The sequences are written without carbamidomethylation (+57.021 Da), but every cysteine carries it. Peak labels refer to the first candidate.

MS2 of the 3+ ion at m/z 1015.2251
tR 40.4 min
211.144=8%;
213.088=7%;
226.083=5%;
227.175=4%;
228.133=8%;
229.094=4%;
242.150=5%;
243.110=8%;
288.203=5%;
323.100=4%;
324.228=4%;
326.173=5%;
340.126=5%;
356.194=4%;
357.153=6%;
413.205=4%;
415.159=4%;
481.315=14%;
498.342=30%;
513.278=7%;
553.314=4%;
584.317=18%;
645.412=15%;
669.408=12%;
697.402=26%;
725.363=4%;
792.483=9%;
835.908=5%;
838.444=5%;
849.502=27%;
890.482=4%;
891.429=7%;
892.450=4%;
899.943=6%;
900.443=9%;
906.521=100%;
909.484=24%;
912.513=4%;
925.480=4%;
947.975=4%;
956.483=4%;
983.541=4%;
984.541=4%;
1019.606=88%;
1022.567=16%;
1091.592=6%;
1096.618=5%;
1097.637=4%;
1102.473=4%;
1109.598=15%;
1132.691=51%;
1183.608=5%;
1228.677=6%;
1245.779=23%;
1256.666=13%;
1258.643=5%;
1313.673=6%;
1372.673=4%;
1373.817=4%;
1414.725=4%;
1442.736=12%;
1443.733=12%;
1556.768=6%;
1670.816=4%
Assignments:
internal IP 211.144
internal PD 213.088
internal LI 227.175
internal LGG 228.133
internal NN 229.094
b3 242.150
internal NQ 243.110
y2 288.203
internal PLL 324.228
internal IPD 326.173
internal NQL 356.194
internal NNQ 357.153
internal PDLS 413.205
internal GENN 415.159
y4-NH3 481.315
y4 498.342
b6 584.317
y5 645.412
a7 669.408
b7 697.402
y6 792.483
b16²⁺ 835.908
y7 849.502
b17-NH3²⁺ 891.429
b9-NH3 892.450
b17²⁺ 899.943
b17²⁺ isotope 900.443
y8 906.521
b9 909.484
b18-NH3²⁺ 947.975
b18²⁺ 956.483
y9 1019.606
b10 1022.567
b11-H2O 1091.592
b11 1109.598
y10 1132.691
a12 1228.677
y11 1245.779
b12 1256.666
b14 1442.736
b14 isotope 1443.733
b15 1556.768
b16 1670.816
Hits:
1. AIGDARIPDLSFGENNQLILGGFFPLLR - 99%
Modified residues: none | Chemical formula: C140H219N37O39 | Calculated monoisotopic mass: 3042.6291 Da | Mass error: +8.0 ppm | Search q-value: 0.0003 | Protein: Putative Outer membrane efflux protein (NITMOv2_4293, A0A0K2GI97) | Species: Nitrospira moscoviensis | Precursor neutral mass: 3042.653 Da | Order not shown by the fragments: A1-G3, D4-R6, P8-D9, G13-E14, P25-L26, L27-R28

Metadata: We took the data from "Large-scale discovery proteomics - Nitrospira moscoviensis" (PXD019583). Species sampled: Nitrospira moscoviensis. The sample: strain: M-1; genome: NZ_CP011801.1; material: cells; medium: NOB mineral salts medium with nitrite; setting: membrane bioreactor, steady state; extract: membrane protein fraction (DDM solubilised). The peptides result from digestion with trypsin. Data were collected on Q Exactive.